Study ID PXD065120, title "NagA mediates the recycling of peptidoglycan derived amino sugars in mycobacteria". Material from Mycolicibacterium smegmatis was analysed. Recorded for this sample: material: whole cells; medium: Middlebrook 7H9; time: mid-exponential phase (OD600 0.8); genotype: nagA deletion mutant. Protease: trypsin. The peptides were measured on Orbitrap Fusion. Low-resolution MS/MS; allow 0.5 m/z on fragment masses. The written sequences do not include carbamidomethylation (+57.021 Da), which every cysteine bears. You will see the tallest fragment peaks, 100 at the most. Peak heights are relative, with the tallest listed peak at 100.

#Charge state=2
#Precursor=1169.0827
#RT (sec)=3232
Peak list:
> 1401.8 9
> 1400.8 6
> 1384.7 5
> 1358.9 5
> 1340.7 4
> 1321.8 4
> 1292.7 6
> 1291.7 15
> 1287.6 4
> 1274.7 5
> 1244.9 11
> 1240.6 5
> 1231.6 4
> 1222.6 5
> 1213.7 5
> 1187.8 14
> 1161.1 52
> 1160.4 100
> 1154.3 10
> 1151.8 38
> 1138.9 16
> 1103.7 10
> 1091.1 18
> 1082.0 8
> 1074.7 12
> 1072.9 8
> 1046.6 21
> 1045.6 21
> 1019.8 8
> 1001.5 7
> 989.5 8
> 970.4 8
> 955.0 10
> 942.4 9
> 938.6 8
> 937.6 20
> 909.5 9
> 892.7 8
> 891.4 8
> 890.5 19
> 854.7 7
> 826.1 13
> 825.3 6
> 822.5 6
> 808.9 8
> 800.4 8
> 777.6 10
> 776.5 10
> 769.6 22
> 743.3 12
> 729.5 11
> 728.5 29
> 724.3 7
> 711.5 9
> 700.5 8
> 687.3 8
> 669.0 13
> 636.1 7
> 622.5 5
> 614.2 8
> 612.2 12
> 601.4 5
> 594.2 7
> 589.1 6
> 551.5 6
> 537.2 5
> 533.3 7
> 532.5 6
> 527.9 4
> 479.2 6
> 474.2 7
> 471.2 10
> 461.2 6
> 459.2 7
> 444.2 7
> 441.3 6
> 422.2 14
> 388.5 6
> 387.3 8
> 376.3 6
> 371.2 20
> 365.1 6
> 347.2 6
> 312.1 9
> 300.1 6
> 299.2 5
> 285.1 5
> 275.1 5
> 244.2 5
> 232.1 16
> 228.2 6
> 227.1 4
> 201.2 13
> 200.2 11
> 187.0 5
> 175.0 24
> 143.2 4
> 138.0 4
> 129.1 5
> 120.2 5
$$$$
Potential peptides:
- SLVEEELHHLSGYDNSRPVR (high, 99%)
Modifications: none | Precursor error: -0.0 ppm | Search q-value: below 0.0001 | Protein: Trehalase (MSMEG_4535, A0R0W9) | Protein's organism: Mycolicibacterium smegmatis | Neutral mass: 2336.151 Da
Peaks accounted for: y1 = 175.0, y3 = 371.2, y5 = 614.2, y6 = 728.5, y12 = 1400.8, y13++ = 769.6, y14++ = 826.1, y15++ = 890.5, y16++ = 955.0, y17++ = 1019.8, b2 = 201.2, b3 = 300.1, b6 = 687.3, b7 = 800.4, b8 = 937.6, b9 = 1074.7, b10 = 1187.8, b11 = 1274.7, y6-NH3 = 711.5, y8-NH3 = 989.5, y9-H2O = 1045.6, a8 = 909.5, a9 or y9-NH3 = 1046.6, parent-H2O++ = 1160.4, y6 isotope = 729.5, b8 isotope = 938.6